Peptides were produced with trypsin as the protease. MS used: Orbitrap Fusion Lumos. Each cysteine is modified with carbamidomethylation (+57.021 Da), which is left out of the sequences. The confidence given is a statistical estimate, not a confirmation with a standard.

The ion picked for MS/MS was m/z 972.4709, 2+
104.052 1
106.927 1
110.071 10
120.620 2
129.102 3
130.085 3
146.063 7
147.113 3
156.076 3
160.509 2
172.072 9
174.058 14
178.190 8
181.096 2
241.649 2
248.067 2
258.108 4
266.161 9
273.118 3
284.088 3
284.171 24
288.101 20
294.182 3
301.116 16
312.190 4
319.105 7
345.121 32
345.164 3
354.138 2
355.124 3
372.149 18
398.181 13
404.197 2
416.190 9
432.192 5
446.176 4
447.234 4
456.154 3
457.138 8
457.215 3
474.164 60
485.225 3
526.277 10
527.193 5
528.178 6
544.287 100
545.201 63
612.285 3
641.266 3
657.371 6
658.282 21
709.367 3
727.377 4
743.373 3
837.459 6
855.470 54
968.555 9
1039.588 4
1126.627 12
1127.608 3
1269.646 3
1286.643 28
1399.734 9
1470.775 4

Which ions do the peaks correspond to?
147.113 is y1 +K; 284.171 is y2 +H; 447.234 is y3 +Y; 544.287 is y4 +P; 657.371 is y5 +I; 855.470 is y7 +PT; 968.555 is y8 +L; 1039.588 is y9 +A; 1126.627 is y10 +S; 1286.643 is y11 +C; 1399.734 is y12 +I; 1470.775 is y13 +A; 174.058 is b1 +[+42.0106]-M; 288.101 is b2 +N; 345.121 is b3 +G; 474.164 is b4 +E; 545.201 is b5 +A; 658.282 is b6 +I; 129.102 is y1-H2O; 130.085 is y1-NH3; 266.161 is y2-H2O; 526.277 is y4-H2O; 837.459 is y7-H2O; 727.377 is y13-NH3^2; 456.154 is b4-H2O; 457.138 is b4-NH3; 527.193 is b5-H2O; 528.178 is b5-NH3; 146.063 is a1; 172.072 is int. NG; 248.067 is int. CS; 258.108 is int. GEA; 294.182 is int. LPT-H2O; 301.116 is int. NGE; 312.190 is int. LPT; 319.105 is int. CSA; 372.149 is int. NGEA; 398.181 is int. PYH; 432.192 is int. AICS; 709.367 is int. PTIPYH; 104.052 is imm. M; 110.071 is imm. H

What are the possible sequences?
1. [+42.0106]-MNGEAICSALPTIPYHK - confident, 99%